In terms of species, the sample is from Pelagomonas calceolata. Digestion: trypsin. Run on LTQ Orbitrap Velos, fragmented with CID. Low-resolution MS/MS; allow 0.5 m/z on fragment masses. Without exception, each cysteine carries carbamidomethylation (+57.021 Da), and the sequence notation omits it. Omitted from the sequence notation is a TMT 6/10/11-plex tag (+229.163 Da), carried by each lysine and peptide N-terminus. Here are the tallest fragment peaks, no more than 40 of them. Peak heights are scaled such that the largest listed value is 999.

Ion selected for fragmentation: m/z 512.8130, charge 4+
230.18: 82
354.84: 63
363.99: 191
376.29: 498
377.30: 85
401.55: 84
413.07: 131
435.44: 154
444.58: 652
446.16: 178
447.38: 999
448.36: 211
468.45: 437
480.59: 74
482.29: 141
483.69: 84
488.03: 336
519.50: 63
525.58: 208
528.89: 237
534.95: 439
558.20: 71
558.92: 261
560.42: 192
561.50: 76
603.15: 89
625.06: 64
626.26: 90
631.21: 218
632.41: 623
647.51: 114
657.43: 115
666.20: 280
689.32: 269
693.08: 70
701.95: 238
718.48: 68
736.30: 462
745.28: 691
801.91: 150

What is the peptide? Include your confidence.
SKREELEASLAK [firm, 99%]

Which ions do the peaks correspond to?
376.29 [y1] | 447.38 [y2] | 560.42 [y3] | 647.51 [y4] | 718.48 [y5] | 401.55 [b6+++] | 666.20 [b7++] | 444.58 [b7+++] | 745.28 [b9++] | 801.91 [b10++] | 534.95 [b10+++] | 377.30 [y1 13C] | 448.36 [y2 13C] | 561.50 [y3 13C]

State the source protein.
Acetyl-CoA carboxylase (PCAL00307_LOCUS13123, A0A7S4E955), residues 573 to 584.

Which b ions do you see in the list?
b6, b7, b9 and b10.